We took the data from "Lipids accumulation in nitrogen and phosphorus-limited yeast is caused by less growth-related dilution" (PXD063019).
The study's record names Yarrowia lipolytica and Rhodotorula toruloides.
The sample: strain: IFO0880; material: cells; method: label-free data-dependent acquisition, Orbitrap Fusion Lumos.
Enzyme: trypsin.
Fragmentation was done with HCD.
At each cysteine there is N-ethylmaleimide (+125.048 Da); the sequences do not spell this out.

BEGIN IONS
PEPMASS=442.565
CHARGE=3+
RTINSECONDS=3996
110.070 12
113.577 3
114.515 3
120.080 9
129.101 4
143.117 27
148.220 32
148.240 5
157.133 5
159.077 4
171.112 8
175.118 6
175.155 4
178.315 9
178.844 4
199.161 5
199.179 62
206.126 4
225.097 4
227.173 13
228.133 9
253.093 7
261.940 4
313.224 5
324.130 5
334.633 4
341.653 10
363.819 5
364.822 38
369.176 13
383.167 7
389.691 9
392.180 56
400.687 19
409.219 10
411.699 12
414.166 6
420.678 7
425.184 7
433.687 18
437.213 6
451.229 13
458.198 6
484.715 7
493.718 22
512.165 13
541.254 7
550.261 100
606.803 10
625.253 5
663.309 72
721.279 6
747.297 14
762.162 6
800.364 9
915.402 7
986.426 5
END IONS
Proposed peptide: LILADHPDFER [99%]
Calculated monoisotopic mass: 1324.6776 Da | Matched intensity: 50% | Bond coverage: 8 of 10 | Neutral mass: 1324.673 Da | Order not shown by the fragments: P7-D8, F9-E10
Ion assignments: 175.118 (y1), 451.229 (y3), 663.309 (y5), 800.364 (y6), 400.687 (y6(2+)), 458.198 (y7(2+)), 986.426 (y8), 493.718 (y8(2+)), 550.261 (y9(2+)), 606.803 (y10(2+)), 227.173 (b2), 484.715 (y8-H2O(2+)), 541.254 (y9-H2O(2+)), 199.179 (a2), 225.097 (DH-CO internal), 253.093 (DH internal), 324.130 (ADH internal), 437.213 (LADH internal), 110.070 (imm(H)), 120.080 (imm(F))